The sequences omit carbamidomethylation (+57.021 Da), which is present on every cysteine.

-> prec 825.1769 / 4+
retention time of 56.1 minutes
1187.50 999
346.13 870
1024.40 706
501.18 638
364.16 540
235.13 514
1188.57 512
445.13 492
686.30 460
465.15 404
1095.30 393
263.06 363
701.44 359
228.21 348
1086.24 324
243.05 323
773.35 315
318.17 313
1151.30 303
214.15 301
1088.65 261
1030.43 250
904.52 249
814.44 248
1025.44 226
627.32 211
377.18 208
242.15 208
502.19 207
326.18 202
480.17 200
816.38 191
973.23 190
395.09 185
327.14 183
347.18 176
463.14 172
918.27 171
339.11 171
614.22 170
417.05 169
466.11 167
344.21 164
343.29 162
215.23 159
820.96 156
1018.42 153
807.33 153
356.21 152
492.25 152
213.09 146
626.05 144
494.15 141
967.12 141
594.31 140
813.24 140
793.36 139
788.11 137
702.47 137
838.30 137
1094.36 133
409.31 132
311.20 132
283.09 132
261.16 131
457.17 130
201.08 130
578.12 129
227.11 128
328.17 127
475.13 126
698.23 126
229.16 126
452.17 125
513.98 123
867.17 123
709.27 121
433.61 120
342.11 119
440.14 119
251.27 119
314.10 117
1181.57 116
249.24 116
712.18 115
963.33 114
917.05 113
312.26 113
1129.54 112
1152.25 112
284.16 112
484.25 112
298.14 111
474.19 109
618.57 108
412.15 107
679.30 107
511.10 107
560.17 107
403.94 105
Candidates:
1) QLTSVQGGLLIQDLDMHGFDDAEISIPTKR - 90%
Chemical formula: C143H233N39O48S; Intensity explained: 17%; Bonds covered: 10 of 29; Source protein: Bifunctional purine biosynthesis protein PurH (purH, P12048); Position in protein: 364-393; Measured neutral mass: 3296.678 Da
Labelled peaks:
501.18,y4
614.22,y5
701.44,y6
814.44,y7
1129.54,y10
973.23,y17 2+
1030.43,y18 2+
1151.30,y20 2+
242.15,b2
343.29,b3
412.15,b4-H2O
214.15,a2
820.96,precursor-H2O 4+
502.19,y4 isotope
702.47,y6 isotope

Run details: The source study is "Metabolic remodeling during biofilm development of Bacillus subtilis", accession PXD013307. The sample was obtained from Bacillus subtilis subsp. subtilis NCIB 3610 = ATCC 6051 = DSM 10. Sample conditions: strain: NCIB 3610; material: pellicle biofilm cells; time: 28 h. The sample was digested using trypsin. Which fragmentation method? HCD. Fragments were measured at unit resolution, so match them within 0.5 m/z.